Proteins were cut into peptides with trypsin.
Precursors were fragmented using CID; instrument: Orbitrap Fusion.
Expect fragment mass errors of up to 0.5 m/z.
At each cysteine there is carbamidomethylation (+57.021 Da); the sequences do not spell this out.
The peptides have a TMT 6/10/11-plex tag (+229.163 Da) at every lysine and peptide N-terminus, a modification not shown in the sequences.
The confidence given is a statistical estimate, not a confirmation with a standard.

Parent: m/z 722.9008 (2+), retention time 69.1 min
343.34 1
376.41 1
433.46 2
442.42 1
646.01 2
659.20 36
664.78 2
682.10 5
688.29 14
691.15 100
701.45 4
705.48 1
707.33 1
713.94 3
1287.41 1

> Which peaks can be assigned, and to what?
376.41 [y1 +K], 433.46 [y2 +G], 343.34 [b1 +L], 442.42 [b2 +V], 713.94 [precursor-H2O++]

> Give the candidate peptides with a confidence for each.
  LVM[Oxidation]M[Oxidation]FEGK, probability 98%